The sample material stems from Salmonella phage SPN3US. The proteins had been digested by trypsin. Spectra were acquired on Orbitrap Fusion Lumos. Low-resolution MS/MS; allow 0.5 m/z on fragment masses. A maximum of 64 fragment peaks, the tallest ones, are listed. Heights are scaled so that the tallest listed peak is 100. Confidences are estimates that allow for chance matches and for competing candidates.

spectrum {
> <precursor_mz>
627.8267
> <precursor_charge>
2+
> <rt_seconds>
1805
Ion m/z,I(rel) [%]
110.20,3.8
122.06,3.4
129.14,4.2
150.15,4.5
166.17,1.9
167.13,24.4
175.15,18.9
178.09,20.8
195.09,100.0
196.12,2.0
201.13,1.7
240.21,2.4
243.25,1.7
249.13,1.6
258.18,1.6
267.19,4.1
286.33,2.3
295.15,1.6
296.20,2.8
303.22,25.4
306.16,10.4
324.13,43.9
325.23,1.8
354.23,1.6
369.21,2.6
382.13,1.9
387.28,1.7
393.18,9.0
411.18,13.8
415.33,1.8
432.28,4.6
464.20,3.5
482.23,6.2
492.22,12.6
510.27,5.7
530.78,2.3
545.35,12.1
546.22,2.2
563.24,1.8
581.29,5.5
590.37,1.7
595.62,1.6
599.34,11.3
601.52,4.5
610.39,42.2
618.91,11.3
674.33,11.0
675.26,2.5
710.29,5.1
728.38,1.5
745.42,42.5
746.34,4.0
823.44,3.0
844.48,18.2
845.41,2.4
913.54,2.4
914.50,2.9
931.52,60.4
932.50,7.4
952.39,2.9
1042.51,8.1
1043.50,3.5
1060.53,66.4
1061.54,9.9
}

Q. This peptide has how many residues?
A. Residues: 11.

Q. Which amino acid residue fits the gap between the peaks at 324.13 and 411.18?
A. Gap 87.05: serine (S), residue mass 87.03.

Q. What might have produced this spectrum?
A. GHESVAEIEKR - secure, 99%

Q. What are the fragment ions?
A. 175.15 is y1 +R | 303.22 is y2 +K | 432.28 is y3 +E | 545.35 is y4 +I | 674.33 is y5 +E | 745.42 is y6 +A | 844.48 is y7 +V | 931.52 is y8 +S | 1060.53 is y9 +E | 530.78 is y9^2+ | 599.34 is y10^2+ +H | 195.09 is b2 +GH | 324.13 is b3 +E | 411.18 is b4 +S | 510.27 is b5 +V | 581.29 is b6 +A | 710.29 is b7 +E | 823.44 is b8 +I | 952.39 is b9 +E | 286.33 is y2-NH3 | 913.54 is y8-H2O | 914.50 is y8-NH3 | 1042.51 is y9-H2O | 178.09 is b2-NH3 | 306.16 is b3-H2O | 393.18 is b4-H2O | 492.22 is b5-H2O | 563.24 is b6-H2O | 167.13 is a2 | 296.20 is a3 | 482.23 is a5 | 618.91 is prec-H2O^2+ | 110.20 is imm H | 546.22 is y4 isotope | 675.26 is y5 isotope | 746.34 is y6 isotope | 845.41 is y7 isotope | 932.50 is y8 isotope | 1061.54 is y9 isotope

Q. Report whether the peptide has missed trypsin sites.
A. 1, located after K10.

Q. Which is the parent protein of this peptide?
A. Uncharacterized protein (SPN3US_0162, G5DEQ5), residues 63 to 73.

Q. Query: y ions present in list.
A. y1, y2, y3, y4, y5, y6, y7, y8, y9 and y10.

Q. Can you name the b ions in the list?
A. b2, b3, b4, b5, b6, b7, b8 and b9.